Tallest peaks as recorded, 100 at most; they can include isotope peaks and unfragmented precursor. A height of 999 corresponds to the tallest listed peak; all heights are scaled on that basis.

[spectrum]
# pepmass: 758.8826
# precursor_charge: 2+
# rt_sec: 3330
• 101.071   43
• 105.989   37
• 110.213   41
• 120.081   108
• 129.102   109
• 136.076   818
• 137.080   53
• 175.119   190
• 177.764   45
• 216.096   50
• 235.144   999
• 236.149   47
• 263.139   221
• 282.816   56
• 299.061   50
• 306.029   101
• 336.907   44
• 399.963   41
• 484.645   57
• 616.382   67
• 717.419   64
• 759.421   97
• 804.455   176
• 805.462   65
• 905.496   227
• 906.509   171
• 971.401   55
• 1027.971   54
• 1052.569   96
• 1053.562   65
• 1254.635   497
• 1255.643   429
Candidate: YVSDFTSTLQSIR
Est. probability: 99%
Monoisotopic mass: 1515.7569 Da; Explained intensity: 80%; Protein: Conserved oligomeric Golgi complex subunit 7 (COG7, P83436); Protein positions: 432-444; Neutral mass: 1515.751 Da; Residues the ladder does not order: Y1-V2, S3-D4, L9-I12
Fragment ions:
| m/z | ion |
|---|---|
| 175.119 | y1+ |
| 616.382 | y5+ |
| 717.419 | y6+ |
| 804.455 | y7+ |
| 905.496 | y8+ |
| 1052.569 | y9+ |
| 1254.635 | y11+ |
| 263.139 | b2+ |
| 235.144 | a2+ |
| 216.096 | int. QS |
| 101.071 | immonium Q |
| 120.081 | immonium F |
| 136.076 | immonium Y |
| 137.080 | immonium Y isotope |
| 236.149 | a2+ isotope |
| 805.462 | y7+ isotope |
| 1255.643 | y11+ isotope |

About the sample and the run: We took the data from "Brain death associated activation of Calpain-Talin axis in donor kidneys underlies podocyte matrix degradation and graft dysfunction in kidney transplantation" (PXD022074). Sample origin: Homo sapiens. Sample details: run type: fraction series; material: kidney cortex biopsy, pooled; fraction: gel slice 09. Proteins were cut into peptides with trypsin. The peptides were measured on Q Exactive HF.